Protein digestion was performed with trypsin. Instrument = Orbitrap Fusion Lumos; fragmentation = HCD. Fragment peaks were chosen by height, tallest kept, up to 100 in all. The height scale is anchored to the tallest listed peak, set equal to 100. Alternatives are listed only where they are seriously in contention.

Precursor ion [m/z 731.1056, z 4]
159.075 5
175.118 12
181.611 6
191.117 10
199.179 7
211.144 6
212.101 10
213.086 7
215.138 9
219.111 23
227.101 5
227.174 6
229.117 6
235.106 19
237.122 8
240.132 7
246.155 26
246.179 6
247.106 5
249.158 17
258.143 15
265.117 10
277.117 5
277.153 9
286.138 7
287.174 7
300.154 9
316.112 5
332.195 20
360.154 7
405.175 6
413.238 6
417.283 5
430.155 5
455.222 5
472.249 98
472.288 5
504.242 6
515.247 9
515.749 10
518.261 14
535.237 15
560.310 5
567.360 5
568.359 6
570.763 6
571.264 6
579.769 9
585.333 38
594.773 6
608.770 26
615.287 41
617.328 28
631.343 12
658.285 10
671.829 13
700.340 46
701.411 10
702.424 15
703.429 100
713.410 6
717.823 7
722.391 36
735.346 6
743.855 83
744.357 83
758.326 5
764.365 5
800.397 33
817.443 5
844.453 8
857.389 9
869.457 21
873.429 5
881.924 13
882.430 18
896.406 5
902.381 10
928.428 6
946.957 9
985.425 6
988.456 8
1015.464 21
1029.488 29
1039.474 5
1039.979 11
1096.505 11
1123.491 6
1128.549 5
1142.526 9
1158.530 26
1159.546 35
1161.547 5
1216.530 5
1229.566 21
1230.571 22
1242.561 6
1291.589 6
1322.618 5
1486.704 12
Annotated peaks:
ion	m/z
y1	175.12
a2	191.12
internal-II-CO	199.18
internal-LP	211.14
b2	219.11
internal-PE	227.10
internal-II	227.17
internal-ID	229.12
internal-LSG-H2O	240.13
y2	246.16
internal-YL-CO	249.16
internal-LSG	258.14
internal-YL	277.15
internal-DAV	286.14
internal-IDA	300.15
internal-GEE	316.11
b3	332.20
internal-AIID	413.24
internal-NGEE	430.16
y4-NH3	455.22
y4	472.25
y8^2	515.25
y8^2 M+1	515.75
internal-EEYL	535.24
b5	560.31
y9-H2O^2	570.76
y9-H2O^2 M+1	571.26
y9^2	579.77
y5	585.33
y10^2	615.29
b6	631.34
y11^2	671.83
y12^2	700.34
y6	722.39
y13-NH3^2	735.35
y13^2	743.86
y13^2 M+1	744.36
y20^3	764.37
y14^2	800.40
b8	844.45
y7	869.46
y15^2	881.92
y15^2 M+1	882.43
y8	1029.49
y18^2	1039.47
y18^2 M+1	1039.98
y19^2	1096.51
b11-NH3	1142.53
y9	1158.53
y10	1229.57
y10 M+1	1230.57
b12	1322.62
y13	1486.70
Putative peptide: FAIIDAVNGEEYLSGLAEC[Carbamidomethyl]FHLPEAR
Confidence: 0.99
PTMs: carbamidomethylation on C19
Cleavages seen: 20 of 25
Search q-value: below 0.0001
Stretches of unproven order: F1-A2, I4-D5, G9-E11, P23-E24